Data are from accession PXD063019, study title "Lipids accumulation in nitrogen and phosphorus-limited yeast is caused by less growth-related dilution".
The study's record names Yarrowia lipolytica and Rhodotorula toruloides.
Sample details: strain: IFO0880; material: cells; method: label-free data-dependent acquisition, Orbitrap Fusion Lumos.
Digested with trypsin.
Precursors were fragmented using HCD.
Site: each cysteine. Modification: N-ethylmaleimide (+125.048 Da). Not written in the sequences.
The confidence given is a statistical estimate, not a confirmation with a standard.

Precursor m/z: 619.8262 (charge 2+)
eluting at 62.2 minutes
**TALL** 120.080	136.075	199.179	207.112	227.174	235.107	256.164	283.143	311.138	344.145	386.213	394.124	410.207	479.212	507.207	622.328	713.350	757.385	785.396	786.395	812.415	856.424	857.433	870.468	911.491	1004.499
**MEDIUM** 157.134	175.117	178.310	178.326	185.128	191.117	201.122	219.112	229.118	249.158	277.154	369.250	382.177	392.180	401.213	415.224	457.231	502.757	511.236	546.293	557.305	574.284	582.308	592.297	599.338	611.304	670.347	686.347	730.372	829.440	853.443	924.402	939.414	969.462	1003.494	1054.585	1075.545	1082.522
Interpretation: FYVVMGRPGGR
Match probability: 99%
Mods: none
Molecular formula: C56H87N17O13S
Monoisotopic mass: 1237.6390 Da
Precursor mass error: -0.9 ppm
Cleavages seen: 7 of 10
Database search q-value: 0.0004
Neutral mass: 1237.638 Da
Peptide ends: one end was not made by the enzyme
Order not shown by the fragments: G6-R7, P8-G10
Peak annotations: 120.080 (Imm-F), 136.075 (Imm-Y), 175.117 (y1), 283.143 (a2), 311.138 (b2), 386.213 (y4), 410.207 (b3), 415.224 (y8 2+), 546.293 (y10 2+), 582.308 (y6-NH3), 599.338 (y6), 611.304 (prec-NH3 2+), 713.350 (y7-NH3), 730.372 (y7), 812.415 (y8-NH3), 829.440 (y8), 853.443 (b7), 911.491 (y9-NH3)